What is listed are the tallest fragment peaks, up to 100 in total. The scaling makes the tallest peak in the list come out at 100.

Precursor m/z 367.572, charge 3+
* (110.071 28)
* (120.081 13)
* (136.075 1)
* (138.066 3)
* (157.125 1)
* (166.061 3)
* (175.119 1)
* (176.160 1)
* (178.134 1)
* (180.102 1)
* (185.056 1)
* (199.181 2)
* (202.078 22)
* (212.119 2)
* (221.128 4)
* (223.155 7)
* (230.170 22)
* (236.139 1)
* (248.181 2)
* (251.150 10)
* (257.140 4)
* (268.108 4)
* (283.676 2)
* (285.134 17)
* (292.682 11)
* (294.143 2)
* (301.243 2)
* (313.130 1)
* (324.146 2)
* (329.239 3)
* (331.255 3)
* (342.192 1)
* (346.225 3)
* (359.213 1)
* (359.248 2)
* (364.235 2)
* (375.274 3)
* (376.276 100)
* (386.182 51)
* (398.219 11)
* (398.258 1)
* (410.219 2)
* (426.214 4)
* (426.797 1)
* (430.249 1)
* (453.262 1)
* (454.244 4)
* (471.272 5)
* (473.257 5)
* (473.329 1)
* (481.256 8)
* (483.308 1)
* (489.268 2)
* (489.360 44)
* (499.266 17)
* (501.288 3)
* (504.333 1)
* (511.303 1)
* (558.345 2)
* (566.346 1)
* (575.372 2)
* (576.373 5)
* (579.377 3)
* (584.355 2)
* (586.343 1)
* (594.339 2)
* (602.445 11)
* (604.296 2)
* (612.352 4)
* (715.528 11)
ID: TFHLLLK[+229.1629], 98%
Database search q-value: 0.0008
Peaks accounted for:
ion	m/z
Imm-H	110.071
Imm-F	120.081
a2	221.128
int(HL-28)	223.155
cleaved tag	230.170
int(HL)	251.150
int(FH-28)	257.140
int(FH)	285.134
y1-17	359.248
int(HLL)	364.235
y1	376.276
b3	386.182
int(FHL)	398.219
y5^2	426.797
a4	471.272
b4-18	481.256
y2	489.360
b4	499.266
int(FHLL)	511.303
a5	584.355
b5-18	594.339
y3	602.445
b5	612.352
y4	715.528

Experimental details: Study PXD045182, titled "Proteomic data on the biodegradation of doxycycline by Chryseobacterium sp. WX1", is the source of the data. The origin of the sample is Chryseobacterium sp. P567. Experimental condition: strain: WX1; material: cells; time: 24 h; medium: doxycycline degradation medium. The digestion used trypsin. Acquired on Orbitrap Exploris 480 with HCD.